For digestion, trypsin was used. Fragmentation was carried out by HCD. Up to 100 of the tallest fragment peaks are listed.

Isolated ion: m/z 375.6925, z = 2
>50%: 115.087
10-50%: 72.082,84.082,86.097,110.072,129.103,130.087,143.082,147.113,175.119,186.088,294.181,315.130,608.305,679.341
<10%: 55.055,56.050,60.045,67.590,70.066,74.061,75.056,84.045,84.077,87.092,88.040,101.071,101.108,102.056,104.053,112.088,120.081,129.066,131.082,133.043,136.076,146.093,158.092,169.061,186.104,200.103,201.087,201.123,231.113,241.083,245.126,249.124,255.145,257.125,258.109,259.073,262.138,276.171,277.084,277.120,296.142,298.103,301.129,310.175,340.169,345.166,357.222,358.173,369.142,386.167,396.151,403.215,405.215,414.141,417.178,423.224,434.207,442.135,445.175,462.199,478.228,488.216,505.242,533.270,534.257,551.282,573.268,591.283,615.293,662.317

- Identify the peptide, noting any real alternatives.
  AAGQEFK
Conf.: 0.99
Other possibilities: nothing close

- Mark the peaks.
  {"a2": 115.087, "y5": 608.305, "b2": 143.082, "y2": 294.181, "immonium K-NH3": 84.082, "y1": 147.113, "y1-H2O": 129.103, "y6": 679.341, "GQ internal": 186.088, "GQE internal": 315.130, "y1-NH3": 130.087, "y3-H2O": 405.215, "immonium Q": 101.071, "immonium F": 120.081, "y3": 423.224, "AG internal": 129.066, "y4-NH3": 534.257, "AGQ internal": 257.125, "y4": 551.282, "immonium E-H2O": 84.045, "GQ-CO internal": 158.092, "AGQE internal": 386.167, "y5-NH3": 591.283, "QE internal": 258.109, "EF-CO internal": 249.124, "immonium E": 102.056, "y4-H2O": 533.270, "b3": 200.103, "immonium K": 101.108, "y2-H2O": 276.171, "GQEF internal": 462.199, "y5-NH3++": 296.142, "EF internal": 277.120, "y6-NH3": 662.317}

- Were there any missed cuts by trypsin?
  The peptide contains none.

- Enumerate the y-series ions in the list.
  y1, y2, y3, y4, y5 and y6.

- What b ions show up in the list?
  b2 and b3.